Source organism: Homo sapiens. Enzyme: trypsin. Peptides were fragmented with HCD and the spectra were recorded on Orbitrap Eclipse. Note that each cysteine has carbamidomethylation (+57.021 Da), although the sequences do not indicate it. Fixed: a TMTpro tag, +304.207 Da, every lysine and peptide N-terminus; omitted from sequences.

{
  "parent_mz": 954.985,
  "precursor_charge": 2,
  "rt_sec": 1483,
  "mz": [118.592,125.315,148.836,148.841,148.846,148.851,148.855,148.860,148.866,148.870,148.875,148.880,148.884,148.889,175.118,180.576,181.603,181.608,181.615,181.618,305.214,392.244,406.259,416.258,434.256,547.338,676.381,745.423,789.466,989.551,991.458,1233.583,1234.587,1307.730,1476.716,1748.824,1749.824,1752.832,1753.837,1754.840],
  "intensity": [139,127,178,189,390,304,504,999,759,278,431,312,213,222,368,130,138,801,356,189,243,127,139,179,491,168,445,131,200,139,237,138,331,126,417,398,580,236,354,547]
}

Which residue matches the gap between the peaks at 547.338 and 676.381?
Delta = 129.043; match: glutamate (E) (residue mass 129.043).

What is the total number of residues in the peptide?
The peptide is 13 residues long.

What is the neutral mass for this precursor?
By the relation M = (m/z − 1.00728) × 2, M is 1907.955 Da.

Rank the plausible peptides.
1. ELELEACSQELQR (confident)

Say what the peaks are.
y1 at 175.118; y3 at 416.258; y8 at 991.458; y10 at 1233.583; b1 at 434.256; b2 at 547.338; b3 at 676.381; b4 at 789.466; b6 at 989.551; a1 at 406.259; tag ion at 305.214

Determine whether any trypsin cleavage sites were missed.
Zero.